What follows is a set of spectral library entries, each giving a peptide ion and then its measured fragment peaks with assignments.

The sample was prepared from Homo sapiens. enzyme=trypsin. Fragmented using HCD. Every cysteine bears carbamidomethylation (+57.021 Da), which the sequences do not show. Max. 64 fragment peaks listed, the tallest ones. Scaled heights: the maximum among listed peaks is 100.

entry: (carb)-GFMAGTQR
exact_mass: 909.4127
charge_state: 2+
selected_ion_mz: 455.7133
peak_mz: [69.05, 70.07, 72.08, 84.05, 86.10, 87.08, 100.11, 101.04, 101.07, 102.06, 104.05, 110.07, 112.09, 120.08, 136.08, 147.11, 175.09, 175.12, 177.10, 197.13, 203.09, 203.12, 205.10, 220.11, 248.10, 251.12, 279.12, 286.15, 301.13, 303.14, 303.18, 304.16, 332.17, 336.14, 351.15, 351.19, 351.70, 379.14, 385.61, 389.17, 403.17, 404.22, 425.21, 427.84, 428.17, 430.51, 433.21, 436.19, 436.52, 436.85, 441.51, 443.24, 444.22, 450.18, 450.53, 461.25, 514.28, 515.26, 532.28, 544.23, 562.25, 645.31, 663.32, 782.45]
intensity: [3, 6, 3, 2, 12, 4, 16, 3, 2, 2, 35, 3, 3, 100, 3, 2, 4, 12, 12, 4, 5, 4, 6, 7, 77, 8, 3, 4, 2, 6, 3, 2, 5, 2, 6, 1, 2, 21, 1, 1, 5, 6, 2, 4, 4, 3, 2, 2, 7, 3, 1, 4, 2, 2, 2, 67, 4, 3, 94, 3, 3, 2, 42, 5]
ann: [null, null, null, "imm. Q-NH3", null, null, null, "b1", "imm. Q", null, "imm. M", null, "imm. R-NH3", "imm. F", null, null, "internal MA-CO", "y1", null, null, "internal MA", null, null, "a2", "b2", "internal FM-CO", "internal FM", "y2-NH3", null, null, "y2", null, "y6++", null, "a3", null, null, "b3", null, null, null, "y3", null, null, null, null, null, null, null, null, null, "y4-H2O", "y4-NH3", "b4", null, "y4", "y5-H2O", null, "y5", null, null, "y6-H2O", "y6", null]
Confidence: 0.99